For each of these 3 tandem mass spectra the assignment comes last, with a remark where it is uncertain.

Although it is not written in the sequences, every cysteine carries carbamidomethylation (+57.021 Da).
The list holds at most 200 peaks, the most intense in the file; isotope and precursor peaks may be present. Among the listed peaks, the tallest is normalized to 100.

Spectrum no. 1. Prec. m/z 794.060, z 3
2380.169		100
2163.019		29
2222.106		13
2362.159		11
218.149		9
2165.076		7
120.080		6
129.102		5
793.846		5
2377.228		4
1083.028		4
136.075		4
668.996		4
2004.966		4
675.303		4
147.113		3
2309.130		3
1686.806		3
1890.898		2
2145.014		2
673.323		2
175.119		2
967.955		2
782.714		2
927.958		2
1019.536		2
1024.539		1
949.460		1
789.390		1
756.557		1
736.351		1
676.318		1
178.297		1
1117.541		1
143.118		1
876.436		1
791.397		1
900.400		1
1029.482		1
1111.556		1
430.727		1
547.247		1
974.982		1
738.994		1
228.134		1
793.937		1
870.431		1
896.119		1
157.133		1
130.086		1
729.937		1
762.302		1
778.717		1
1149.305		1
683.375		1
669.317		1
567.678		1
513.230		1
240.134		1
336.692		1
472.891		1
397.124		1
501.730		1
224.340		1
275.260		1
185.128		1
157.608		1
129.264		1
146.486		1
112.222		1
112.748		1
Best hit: ASGPGLNTTGVPASLPVEFTIDAK + a calcium ion in place of two protons (+37.947 Da) (site open)
Assignment confidence: 0.40
Interpreted peaks: 120.080 imm(F), 129.102 y(1)-H2O, 130.086 y(1)-NH3, 147.113 y(1), 218.149 y(2), 791.397 y(15) 2+, 949.460 y(18) 2+, 1083.028 y(21) 2+, 1111.556 y(22) 2+, 1686.806 b(18), 2145.014 b(22)-H2O, 2163.019 b(22), 2165.076 y(21), 2222.106 y(22), 2309.130 y(23), 2380.169 prec

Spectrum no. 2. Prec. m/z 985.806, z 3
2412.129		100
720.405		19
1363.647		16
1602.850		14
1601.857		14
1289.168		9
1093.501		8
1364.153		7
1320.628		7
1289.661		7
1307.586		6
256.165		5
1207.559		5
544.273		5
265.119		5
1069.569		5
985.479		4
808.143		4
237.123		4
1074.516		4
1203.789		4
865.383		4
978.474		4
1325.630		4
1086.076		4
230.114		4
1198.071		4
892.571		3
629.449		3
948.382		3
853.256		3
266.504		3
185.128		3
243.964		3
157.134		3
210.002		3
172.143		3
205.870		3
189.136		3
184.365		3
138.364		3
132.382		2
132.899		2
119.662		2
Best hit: TQSNLPTSLEGLSNLADVDLSCNDLTR, carrying a sodium ion in place of a proton (+21.982 Da) at an undetermined site
Assignment confidence: 0.40
Interpreted peaks: 157.134 int. LA-CO, 185.128 int. LA, 230.114 b(2), 544.273 b(5), 865.383 y(7), 978.474 y(8), 1307.586 y(11), 1363.647 y(25) 2+, 1364.153 y(25) 2+ iso1, 2412.129 y(22)

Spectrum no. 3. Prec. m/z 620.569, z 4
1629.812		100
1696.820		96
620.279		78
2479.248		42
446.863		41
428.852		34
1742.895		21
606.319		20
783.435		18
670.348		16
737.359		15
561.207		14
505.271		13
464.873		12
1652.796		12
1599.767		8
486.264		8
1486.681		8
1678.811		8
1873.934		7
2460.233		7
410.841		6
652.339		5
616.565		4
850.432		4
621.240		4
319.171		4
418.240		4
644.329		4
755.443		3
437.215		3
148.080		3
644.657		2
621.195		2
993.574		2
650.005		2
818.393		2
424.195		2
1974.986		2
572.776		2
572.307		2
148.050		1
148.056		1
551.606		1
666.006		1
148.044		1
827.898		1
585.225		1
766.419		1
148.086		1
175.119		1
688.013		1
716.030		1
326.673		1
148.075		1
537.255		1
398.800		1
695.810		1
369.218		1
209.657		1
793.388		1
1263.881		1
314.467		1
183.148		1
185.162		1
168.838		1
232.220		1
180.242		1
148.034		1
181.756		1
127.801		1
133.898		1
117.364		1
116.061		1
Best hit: TLRDPSLPLLELQDIMTSVSGR, carrying a calcium ion in place of two protons (+37.947 Da) at an undetermined site
Assignment confidence: 0.90
Interpreted peaks: 175.119 y(1), 319.171 y(3), 326.673 b(6)-H2O 2+, 418.240 y(4), 486.264 b(4), 505.271 y(5), 606.319 y(6), 652.339 b(6)-H2O, 670.348 b(6), 737.359 y(7), 755.443 a(7), 783.435 b(7), 993.574 b(9), 1486.681 y(13), 1599.767 y(14), 1629.812 b(14), 1678.811 y(15)-H2O, 1696.820 y(15), 1742.895 b(15), 1873.934 b(16), 1974.986 b(17), 2479.248 prec

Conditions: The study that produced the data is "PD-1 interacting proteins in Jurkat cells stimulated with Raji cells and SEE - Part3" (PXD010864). The sample was prepared from Homo sapiens. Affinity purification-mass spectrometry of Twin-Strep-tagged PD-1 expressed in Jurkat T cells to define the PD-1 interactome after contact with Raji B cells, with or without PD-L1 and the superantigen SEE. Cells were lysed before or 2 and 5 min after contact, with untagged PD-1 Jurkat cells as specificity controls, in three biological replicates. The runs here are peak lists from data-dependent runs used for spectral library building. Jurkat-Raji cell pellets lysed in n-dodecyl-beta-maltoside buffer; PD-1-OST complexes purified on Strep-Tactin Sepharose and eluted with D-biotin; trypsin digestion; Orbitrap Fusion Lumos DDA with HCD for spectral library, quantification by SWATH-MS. Protease used: trypsin. Spectra were acquired on Orbitrap Fusion Lumos. Where isotope peaks gave a fragment's charge, it was converted to its singly charged m/z.